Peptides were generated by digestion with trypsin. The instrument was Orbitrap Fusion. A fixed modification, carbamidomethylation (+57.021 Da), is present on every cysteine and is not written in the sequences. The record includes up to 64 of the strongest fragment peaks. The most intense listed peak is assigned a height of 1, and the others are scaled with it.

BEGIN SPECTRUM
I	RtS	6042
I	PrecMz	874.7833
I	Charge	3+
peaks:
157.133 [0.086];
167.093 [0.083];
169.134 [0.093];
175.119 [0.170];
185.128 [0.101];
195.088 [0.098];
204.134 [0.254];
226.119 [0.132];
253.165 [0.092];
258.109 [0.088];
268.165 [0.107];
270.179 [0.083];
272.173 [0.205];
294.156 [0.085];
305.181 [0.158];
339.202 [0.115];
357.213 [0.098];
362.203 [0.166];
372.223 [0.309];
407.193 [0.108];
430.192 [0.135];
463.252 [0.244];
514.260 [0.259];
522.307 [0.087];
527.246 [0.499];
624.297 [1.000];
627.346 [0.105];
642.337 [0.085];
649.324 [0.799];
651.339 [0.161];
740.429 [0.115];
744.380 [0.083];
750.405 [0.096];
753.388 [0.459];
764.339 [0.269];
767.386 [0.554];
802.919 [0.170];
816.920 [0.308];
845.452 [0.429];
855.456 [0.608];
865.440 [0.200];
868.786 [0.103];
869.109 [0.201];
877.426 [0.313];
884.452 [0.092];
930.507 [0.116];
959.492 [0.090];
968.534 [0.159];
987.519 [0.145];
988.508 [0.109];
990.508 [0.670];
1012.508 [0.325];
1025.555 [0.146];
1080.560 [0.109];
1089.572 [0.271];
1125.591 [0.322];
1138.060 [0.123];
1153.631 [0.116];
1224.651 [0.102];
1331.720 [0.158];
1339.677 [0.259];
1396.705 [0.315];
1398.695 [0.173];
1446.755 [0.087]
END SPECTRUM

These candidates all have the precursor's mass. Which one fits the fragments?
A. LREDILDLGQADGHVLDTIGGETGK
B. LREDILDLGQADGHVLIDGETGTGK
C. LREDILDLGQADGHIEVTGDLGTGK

Select B (LREDILDLGQADGHVLIDGETGTGK).

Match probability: 99%
Fragment annotation: {"y7": 649.324, "y10": 990.508, "b7": 855.456, "b14++": 767.386, "b13": 1396.705, "y9": 877.426, "b15++": 816.920, "y11": 1089.572, "y8": 764.339, "b12": 1339.677, "b4": 514.260, "y2": 204.134, "y5": 463.252, "p-NH3+++": 869.109, "y14": 1398.695, "y4": 362.203, "b8": 968.534, "y3": 305.181, "b9": 1025.555, "b18++": 987.519, "b10": 1153.631, "b6": 740.429, "b20++": 1080.560, "b5": 627.346, "p-H2O+++": 868.786, "b11": 1224.651, "int(GH)": 195.088, "y18++": 884.452, "b2-NH3": 253.165, "y13++": 642.337, "int(GHV)": 294.156, "int(GH-CO)": 167.093}
Probably co-isolated: ISALHEVDFLPPPDAQ, charge 2, m/z 874.95; its peaks: y4 430.192, y5 527.246, y6 624.297, b8 865.440, b9 1012.508, b10 1125.591